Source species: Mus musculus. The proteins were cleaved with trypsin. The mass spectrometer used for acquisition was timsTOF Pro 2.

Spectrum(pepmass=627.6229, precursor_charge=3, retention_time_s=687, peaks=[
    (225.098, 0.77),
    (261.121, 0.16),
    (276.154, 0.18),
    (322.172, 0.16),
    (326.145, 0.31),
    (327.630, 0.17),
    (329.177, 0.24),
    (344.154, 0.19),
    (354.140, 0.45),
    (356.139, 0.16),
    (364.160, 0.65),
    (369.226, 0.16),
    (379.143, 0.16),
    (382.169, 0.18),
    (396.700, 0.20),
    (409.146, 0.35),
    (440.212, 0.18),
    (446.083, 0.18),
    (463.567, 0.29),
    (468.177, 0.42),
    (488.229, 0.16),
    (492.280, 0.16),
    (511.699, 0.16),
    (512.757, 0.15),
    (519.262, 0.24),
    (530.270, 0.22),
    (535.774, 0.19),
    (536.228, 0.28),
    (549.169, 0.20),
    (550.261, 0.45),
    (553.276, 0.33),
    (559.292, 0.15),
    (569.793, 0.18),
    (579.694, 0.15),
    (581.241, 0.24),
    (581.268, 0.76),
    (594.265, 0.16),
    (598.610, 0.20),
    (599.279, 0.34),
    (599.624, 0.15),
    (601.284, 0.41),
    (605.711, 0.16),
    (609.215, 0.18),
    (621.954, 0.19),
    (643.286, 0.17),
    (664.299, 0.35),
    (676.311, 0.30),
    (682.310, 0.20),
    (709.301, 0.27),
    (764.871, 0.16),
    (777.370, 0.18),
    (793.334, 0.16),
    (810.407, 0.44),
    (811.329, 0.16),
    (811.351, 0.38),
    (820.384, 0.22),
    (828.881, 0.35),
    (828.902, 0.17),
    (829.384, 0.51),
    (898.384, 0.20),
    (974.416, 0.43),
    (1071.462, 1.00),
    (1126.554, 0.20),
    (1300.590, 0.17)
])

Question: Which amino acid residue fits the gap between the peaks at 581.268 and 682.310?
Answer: The residue matching the gap of 101.042 is threonine (T), residue mass 101.048.

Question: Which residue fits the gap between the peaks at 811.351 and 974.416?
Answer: A residue mass of 163.063, that of tyrosine (Y), matches the observed gap of 163.065.

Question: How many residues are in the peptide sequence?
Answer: It contains 17 residues.

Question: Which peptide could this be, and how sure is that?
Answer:
1. SHEGGITKPYTC(+57.02)SVC(+57.02)GK (confident)

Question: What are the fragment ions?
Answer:
b2: 225.098
int PY: 261.121
a3: 326.145
b3: 354.140
y3: 364.160
b8-H2O²⁺: 396.700
b5: 468.177
b10²⁺: 535.774
y9²⁺: 536.228
y5: 550.261
b6: 581.268
y16³⁺: 598.610
p-NH3³⁺: 621.954
b7-H2O: 664.299
b7: 682.310
y7-H2O: 793.334
b8: 810.407
y7: 811.351
y15-NH3²⁺: 820.384
y15²⁺: 828.881
y15²⁺ M+1: 829.384
y8: 974.416
y9: 1071.462
y11: 1300.590